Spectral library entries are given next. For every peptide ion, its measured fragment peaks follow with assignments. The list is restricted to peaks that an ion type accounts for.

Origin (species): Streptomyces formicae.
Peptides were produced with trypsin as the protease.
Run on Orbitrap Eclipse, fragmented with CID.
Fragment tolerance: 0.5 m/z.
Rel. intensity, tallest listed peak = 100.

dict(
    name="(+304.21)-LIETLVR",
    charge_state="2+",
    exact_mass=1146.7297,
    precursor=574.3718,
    ions={175.12: (14, "y1+"), 257.17: (11, "y2-NH3+"), 418.32: (44, "b1+"), 488.37: (100, "y4+"), 531.50: (20, "b2+"), 565.33: (66, "p-H2O++"), 617.34: (8, "y5+"), 660.43: (83, "b3+"), 730.55: (53, "y6+"), 743.51: (12, "b4-H2O+"), 761.44: (25, "b4+"), 856.59: (11, "b5-H2O+"), 874.58: (47, "b5+"), 973.63: (64, "b6+")}
)
Match probability: 99%

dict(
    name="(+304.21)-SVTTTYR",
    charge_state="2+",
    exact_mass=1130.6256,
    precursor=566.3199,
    ions={175.08: (14, "y1+"), 338.09: (10, "y2+"), 392.23: (13, "b1+"), 491.32: (24, "b2+"), 557.32: (100, "p-H2O++"), 592.33: (17, "b3+"), 641.38: (12, "y5+"), 675.43: (12, "b4-H2O+"), 693.35: (16, "b4+"), 740.35: (16, "y6+"), 776.47: (32, "b5-H2O+"), 794.45: (59, "b5+"), 939.48: (22, "b6-H2O+"), 957.56: (44, "b6+")}
)
Match probability: 99%

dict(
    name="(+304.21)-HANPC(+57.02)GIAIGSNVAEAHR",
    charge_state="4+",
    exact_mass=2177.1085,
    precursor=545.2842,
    ions={314.19: (59, "b3++ or y9+++"), 383.21: (16, "y3+"), 432.56: (24, "y13+++"), 442.19: (26, "b1+"), 442.71: (14, "b5++ or y8++"), 512.22: (66, "y4+"), 527.14: (19, "y10++"), 563.18: (59, "y11++ or b8++"), 583.34: (100, "y5+"), 584.28: (31, "y5+ isotope"), 627.34: (56, "b3+"), 648.12: (53, "y13++"), 682.33: (21, "y6+"), 682.83: (15, "b11-H2O++"), 739.84: (16, "b12-H2O++"), 749.37: (41, "b12++"), 776.37: (47, "y15++")}
)
Match probability: 99%

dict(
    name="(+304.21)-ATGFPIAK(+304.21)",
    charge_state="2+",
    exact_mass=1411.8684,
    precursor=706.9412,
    ions={348.27: (6, "a1+"), 376.22: (24, "b1+"), 451.31: (27, "y1+"), 477.19: (13, "b2+"), 522.35: (34, "y2+"), 534.31: (15, "b3+"), 635.38: (7, "y3+"), 653.42: (18, "a4+"), 663.42: (6, "b4-H2O+"), 681.36: (97, "b4+"), 682.35: (10, "b4+ isotope"), 698.05: (26, "p-H2O++"), 732.49: (100, "y4+"), 733.40: (13, "y4+ isotope"), 879.54: (12, "y5+"), 891.49: (25, "b6+"), 892.49: (6, "b6+ isotope"), 936.61: (19, "y6+"), 962.55: (24, "b7+"), 963.49: (7, "b7+ isotope"), 1037.61: (41, "y7+")}
)
Match probability: 99%

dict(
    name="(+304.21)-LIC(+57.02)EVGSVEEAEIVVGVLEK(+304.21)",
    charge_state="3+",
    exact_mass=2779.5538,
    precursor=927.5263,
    ions={451.25: (31, "y1+"), 562.28: (10, "y2-H2O+"), 580.36: (63, "y2+"), 581.26: (12, "y2+ isotope"), 693.46: (46, "y3+"), 694.40: (10, "y3+ isotope"), 710.66: (6, "b10++"), 746.76: (10, "b11++"), 792.49: (21, "y4+"), 793.39: (8, "y4+ isotope"), 810.85: (29, "b12++"), 820.37: (8, "b4+"), 831.56: (7, "y5-H2O+"), 849.54: (59, "y5+"), 850.49: (14, "y5+ isotope"), 867.40: (74, "b13++"), 948.51: (13, "y6+ or a6+"), 966.48: (47, "b15++"), 995.46: (42, "b16++"), 1044.53: (100, "b17++"), 1047.55: (6, "y7+"), 1101.04: (41, "b18++"), 1162.58: (12, "b8+"), 1165.60: (9, "b19++")}
)
Match probability: 99%